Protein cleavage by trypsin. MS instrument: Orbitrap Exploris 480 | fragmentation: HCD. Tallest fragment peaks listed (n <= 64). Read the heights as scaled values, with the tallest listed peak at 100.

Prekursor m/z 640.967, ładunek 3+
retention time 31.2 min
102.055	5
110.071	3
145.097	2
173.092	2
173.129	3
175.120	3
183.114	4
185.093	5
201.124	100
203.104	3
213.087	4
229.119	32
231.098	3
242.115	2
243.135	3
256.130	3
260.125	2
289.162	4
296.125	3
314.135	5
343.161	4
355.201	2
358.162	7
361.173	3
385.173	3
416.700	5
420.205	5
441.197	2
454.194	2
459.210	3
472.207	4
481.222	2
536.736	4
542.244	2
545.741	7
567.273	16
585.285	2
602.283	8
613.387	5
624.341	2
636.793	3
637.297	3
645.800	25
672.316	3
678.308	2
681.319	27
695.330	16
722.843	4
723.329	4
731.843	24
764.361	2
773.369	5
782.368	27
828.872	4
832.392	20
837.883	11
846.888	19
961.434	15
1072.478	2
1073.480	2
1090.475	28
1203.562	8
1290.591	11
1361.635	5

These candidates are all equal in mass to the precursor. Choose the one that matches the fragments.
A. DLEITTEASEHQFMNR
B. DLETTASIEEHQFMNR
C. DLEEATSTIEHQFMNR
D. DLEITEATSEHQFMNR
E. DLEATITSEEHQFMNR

B, sequence DLETTASIEEHQFMNR. How many b and y ions match? 13 for A, 23 for B, 13 for C, 13 for D and 15 for E.

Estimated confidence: almost certain, 99%
Peaks accounted for: 102.055 E immonium | 110.071 H immonium | 145.097 internal TA-CO | 173.092 internal TA | 175.120 y1 | 185.093 internal TT-H2O | 201.124 a2 | 203.104 internal TT | 213.087 internal ET-H2O | 229.119 b2 | 231.098 internal ET | 242.115 internal TAS-H2O | 243.135 internal LE | 260.125 internal TAS | 289.162 y2 | 358.162 b3 | 361.173 internal TTAS | 416.700 y6++ | 420.205 y3 | 441.197 b4-H2O | 459.210 b4 | 481.222 y7++ | 536.736 y8-H2O++ | 542.244 b5-H2O | 545.741 y8++ | 567.273 y4 | 602.283 y9++ | 636.793 y10-H2O++ | 637.297 y10-H2O++ M+1 | 645.800 y10++ | 672.316 y11-H2O++ | 678.308 y5-NH3 | 681.319 y11++ | 695.330 y5 | 722.843 y12-H2O++ | 723.329 y12-NH3++ | 731.843 y12++ | 773.369 y13-H2O++ | 782.368 y13++ | 832.392 y6 | 837.883 y14-H2O++ | 846.888 y14++ | 961.434 y7 | 1090.475 y8 | 1203.562 y9 | 1290.591 y10 | 1361.635 y11